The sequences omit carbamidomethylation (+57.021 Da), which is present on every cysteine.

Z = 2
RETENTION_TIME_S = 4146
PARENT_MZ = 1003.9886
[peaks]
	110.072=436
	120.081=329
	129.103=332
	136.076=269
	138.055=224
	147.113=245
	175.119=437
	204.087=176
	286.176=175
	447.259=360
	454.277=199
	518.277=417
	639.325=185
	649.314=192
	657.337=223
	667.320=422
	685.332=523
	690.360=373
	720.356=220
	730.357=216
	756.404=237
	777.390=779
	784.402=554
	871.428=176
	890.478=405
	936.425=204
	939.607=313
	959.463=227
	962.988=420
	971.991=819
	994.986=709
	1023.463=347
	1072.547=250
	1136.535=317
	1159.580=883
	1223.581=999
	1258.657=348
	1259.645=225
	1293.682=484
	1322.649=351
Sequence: ELGFTHVSLSSEAMPM[Oxidation]VR (prob. 98%)
Molecular formula: C86H139N23O28S2 | Bonds covered: 10 of 17 | From protein: 5-oxoprolinase (OPLAH, O14841) | Residues: 210-227 | Residues the ladder does not order: E1-T5, S11-E12, P15-V17
Ion assignments: y1 175.119, y4 518.277, y5 649.314, y6 720.356, y8 936.425, y9 1023.463, y11 1223.581, y12 1322.649, y13(2+) 730.357, b6 685.332, b7 784.402, b8 871.428, y4-CH4SO 454.277, y9-CH4SO 959.463, y10-CH4SO 1072.547, y11-CH4SO 1159.580, y12-CH4SO 1258.657, b6-H2O 667.320, a6 657.337, a7 756.404, p-CH4SO(2+) 971.991, p-H2O(2+) 994.986, imm H 110.072, imm F 120.081

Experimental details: Biological source: Homo sapiens. Conditions of this sample: material: bladder tissue; method: LC-MS/MS, Q Exactive HF. Proteolysis: trypsin. Fragmented by HCD.